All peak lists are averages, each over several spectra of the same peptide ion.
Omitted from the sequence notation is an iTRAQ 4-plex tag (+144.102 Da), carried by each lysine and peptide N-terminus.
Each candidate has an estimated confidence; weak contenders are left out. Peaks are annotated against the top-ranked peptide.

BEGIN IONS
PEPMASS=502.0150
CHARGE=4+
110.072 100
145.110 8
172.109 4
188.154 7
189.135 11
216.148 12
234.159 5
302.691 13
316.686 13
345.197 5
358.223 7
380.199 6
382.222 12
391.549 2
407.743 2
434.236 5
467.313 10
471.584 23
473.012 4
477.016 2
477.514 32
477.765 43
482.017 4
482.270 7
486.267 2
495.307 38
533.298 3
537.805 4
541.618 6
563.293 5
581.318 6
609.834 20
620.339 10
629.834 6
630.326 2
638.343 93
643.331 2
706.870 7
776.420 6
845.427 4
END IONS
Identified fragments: 638.343 -> y8++; 706.870 -> y9++; 471.584 -> y9+++; 541.618 -> y11+++; 581.318 -> y7-NH3++; 629.834 -> y8-NH3++; 382.222 -> b3-H3PO4+; 495.307 -> b4-H3PO4+; 316.686 -> b5-H3PO4++; 477.514 -> parent-H3PO4++++; 110.072 -> Imm-H; 145.110 -> whole tag; 477.765 -> parent-H3PO4++++ isotope; 630.326 -> y8-NH3++ isotope
Best candidate: T[+79.9663]GPLHPHHKDPEK
ID confidence: 90%
Elemental formula: C78[13C]9H138N24[15N]3O25P
Calculated mass: 2004.0308 Da
Explained intensity: 70%
Cleavages seen: 3 of 12
Species: Mus musculus

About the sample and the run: Sample source (organism): Mus musculus. Tandem mass spectra were obtained by HCD.